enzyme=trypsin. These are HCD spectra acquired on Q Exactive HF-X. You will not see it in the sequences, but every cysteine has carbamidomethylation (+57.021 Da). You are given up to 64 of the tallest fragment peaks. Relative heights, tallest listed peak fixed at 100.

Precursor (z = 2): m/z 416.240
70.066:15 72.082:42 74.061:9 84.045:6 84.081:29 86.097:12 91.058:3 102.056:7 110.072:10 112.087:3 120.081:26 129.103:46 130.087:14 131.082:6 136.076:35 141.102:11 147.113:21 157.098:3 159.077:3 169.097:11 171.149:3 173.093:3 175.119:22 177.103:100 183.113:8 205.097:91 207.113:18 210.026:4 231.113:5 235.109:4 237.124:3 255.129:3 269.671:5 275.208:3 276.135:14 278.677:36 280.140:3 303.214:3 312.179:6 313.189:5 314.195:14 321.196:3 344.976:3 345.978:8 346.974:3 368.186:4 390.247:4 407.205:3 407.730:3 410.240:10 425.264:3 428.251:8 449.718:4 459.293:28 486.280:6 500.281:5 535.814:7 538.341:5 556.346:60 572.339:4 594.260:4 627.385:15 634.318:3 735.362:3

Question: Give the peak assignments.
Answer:
- a2, 177.10
- b2, 205.10
- y5, 556.35
- y1-H2O, 129.10
- y5^2+, 278.68
- K-NH3 immonium, 84.08
- y4, 459.29
- F immonium, 120.08
- y1, 147.11
- y6, 627.39
- P immonium, 70.07
- y6^2+, 314.20
- y1-NH3, 130.09
- b3, 276.14
- internal AP-CO, 141.10
- internal AP, 169.10
- internal PPSK, 410.24
- y5-H2O^2+, 269.67
- y5-H2O, 538.34
- internal PSK, 313.19
- prec-NH3^2+, 407.73
- y2, 275.21

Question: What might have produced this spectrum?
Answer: GFAPPSKK
ID confidence: almost certain, 98%

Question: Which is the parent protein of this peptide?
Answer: NAD(P)-binding domain-containing protein (Esi_0120_0054, D7FIH3), residues 562 to 569.